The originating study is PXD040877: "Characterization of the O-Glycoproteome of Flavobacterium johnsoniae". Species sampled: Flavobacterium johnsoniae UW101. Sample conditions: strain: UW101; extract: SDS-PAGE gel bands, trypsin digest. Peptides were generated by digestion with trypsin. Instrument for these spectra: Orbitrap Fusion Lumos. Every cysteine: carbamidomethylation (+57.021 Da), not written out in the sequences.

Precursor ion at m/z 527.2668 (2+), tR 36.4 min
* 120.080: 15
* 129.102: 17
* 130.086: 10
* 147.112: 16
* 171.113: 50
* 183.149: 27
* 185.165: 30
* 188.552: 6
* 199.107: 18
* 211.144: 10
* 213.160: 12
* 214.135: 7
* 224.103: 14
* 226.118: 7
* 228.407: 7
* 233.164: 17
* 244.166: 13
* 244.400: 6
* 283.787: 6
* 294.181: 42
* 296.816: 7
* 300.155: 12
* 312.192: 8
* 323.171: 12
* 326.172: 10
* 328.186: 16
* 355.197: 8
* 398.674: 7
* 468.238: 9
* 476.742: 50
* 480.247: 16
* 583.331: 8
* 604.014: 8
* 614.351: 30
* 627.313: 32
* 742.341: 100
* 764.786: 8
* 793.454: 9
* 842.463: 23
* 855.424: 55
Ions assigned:
* 147.112 = y1
* 294.181 = y2
* 480.247 = y4
* 627.313 = y5
* 742.341 = y6
* 855.424 = y7
* 476.742 = y8^2+
* 199.107 = b2
* 312.192 = b3
* 129.102 = y1-H2O
* 130.086 = y1-NH3
* 171.113 = a2
* 183.149 = internal PL-CO
* 211.144 = internal PL
* 326.172 = internal PLN[Deamidated]
* 120.080 = imm F
Possible sequences:
  TPLN[Deamidated]FGEFK, almost certain
Mods: deamidation on N4
Formula: C50H72N10O15
Monoisotopic mass: 1052.5179 Da
Precursor mass error: +1.1 ppm
Backbone bonds with an ion: 7 of 8
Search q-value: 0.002
Protein: 3-methyl-2-oxobutanoate dehydrogenase (2-methylpropanoyl-transferring) (Fjoh_4512, A5FBA2)
Protein positions: 647-655
Protein's organism: Flavobacterium johnsoniae
Observed mass: 1052.519 Da